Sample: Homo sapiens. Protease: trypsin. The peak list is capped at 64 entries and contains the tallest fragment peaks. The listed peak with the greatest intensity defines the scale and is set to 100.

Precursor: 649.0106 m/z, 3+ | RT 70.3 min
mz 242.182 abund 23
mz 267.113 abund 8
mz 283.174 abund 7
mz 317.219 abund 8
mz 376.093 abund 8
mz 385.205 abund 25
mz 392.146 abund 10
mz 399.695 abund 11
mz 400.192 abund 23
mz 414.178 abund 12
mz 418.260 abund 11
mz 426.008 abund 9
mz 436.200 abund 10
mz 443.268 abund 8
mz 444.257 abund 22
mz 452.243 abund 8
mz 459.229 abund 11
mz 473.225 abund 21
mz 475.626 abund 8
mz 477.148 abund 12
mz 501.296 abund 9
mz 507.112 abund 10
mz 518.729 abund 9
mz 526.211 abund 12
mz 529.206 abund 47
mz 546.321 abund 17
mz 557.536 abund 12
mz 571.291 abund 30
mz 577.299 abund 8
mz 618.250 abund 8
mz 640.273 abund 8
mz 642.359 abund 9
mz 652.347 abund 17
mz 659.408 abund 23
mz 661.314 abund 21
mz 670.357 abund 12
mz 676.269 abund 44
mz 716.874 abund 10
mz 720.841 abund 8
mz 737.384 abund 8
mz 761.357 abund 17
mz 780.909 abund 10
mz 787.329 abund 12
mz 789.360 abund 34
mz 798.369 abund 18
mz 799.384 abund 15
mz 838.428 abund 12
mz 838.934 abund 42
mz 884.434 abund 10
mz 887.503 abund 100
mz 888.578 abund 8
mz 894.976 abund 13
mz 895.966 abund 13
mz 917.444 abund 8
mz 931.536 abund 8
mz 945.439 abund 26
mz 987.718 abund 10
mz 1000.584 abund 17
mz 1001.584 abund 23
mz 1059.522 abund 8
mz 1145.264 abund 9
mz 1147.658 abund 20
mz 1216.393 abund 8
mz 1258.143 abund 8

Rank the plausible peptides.
(+57.02)-VLDFEHFLPMLQTVAK 90%

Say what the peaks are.
* 317.219 = y3
* 418.260 = y4
* 546.321 = y5
* 659.408 = y6
* 887.503 = y8
* 444.257 = y8 2+
* 1000.584 = y9
* 1147.658 = y10
* 780.909 = y13 2+
* 838.428 = y14 2+
* 894.976 = y15 2+
* 385.205 = b3
* 661.314 = b5
* 798.369 = b6
* 399.695 = b6 2+
* 945.439 = b7
* 473.225 = b7 2+
* 242.182 = a2
* 917.444 = a7
* 392.146 = int(DFE)
* 414.178 = int(FEH)
* 529.206 = int(DFEH)
* 571.291 = int(PMLQT)
* 670.357 = int(PMLQTV)

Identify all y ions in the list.
y3, y4, y5, y6, y8, y9, y10, y13, y14 and y15.

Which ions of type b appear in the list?
b3, b5, b6 and b7.

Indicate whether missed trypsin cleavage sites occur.
None.

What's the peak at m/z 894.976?
The peak at m/z 894.976 is assigned to y15 2+, which represents the last 15 residues (LDFEHFLPMLQTVAK), charge 2+.